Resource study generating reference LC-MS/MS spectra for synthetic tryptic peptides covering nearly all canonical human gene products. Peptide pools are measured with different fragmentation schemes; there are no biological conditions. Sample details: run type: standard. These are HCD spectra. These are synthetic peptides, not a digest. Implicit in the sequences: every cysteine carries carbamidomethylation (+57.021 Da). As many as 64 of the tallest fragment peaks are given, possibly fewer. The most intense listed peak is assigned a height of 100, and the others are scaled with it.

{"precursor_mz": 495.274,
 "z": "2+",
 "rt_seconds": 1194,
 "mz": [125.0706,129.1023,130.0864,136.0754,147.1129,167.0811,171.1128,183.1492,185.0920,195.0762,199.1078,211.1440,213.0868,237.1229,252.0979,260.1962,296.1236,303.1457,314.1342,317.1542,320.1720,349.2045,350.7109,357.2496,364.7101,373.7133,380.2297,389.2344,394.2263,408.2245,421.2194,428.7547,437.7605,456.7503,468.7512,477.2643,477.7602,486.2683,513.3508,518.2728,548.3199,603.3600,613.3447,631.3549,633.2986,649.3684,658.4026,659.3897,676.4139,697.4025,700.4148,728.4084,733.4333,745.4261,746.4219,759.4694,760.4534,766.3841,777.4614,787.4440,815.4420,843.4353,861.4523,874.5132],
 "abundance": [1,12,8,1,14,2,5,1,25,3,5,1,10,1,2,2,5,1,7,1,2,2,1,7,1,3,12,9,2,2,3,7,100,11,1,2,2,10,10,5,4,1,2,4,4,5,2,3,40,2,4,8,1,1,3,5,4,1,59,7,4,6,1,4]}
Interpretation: DPTYRPLK, probability 99%
PTMs: none; Formula: C45H72N12O13; Theoretical neutral mass: 988.5342 Da; Matched intensity: 82%
Peak assignments:
| m/z | ion |
|---|---|
| 129.1023 | y1-H2O |
| 130.0864 | y1-NH3 |
| 136.0754 | imm(Y) |
| 147.1129 | y1 |
| 171.1128 | int. PT-CO |
| 183.1492 | int. PL-CO |
| 185.0920 | a2 |
| 195.0762 | b2-H2O |
| 199.1078 | int. PT |
| 211.1440 | int. PL |
| 213.0868 | b2 |
| 260.1962 | y2 |
| 296.1236 | b3-H2O |
| 314.1342 | b3 |
| 317.1542 | b5++ |
| 320.1720 | int. YR |
| 357.2496 | y3 |
| 380.2297 | y6-H2O++ |
| 389.2344 | y6++ |
| 421.2194 | int. TYR |
| 428.7547 | y7-H2O++ |
| 437.7605 | y7++ |
| 486.2683 | precursor-H2O++ |
| 513.3508 | y4 |
| 518.2728 | int. PTYR |
| 633.2986 | b5 |
| 659.3897 | y5-NH3 |
| 676.4139 | y5 |
| 728.4084 | int. PTYRPL |
| 777.4614 | y6 |
| 815.4420 | a7 |
| 843.4353 | b7 |
| 874.5132 | y7 |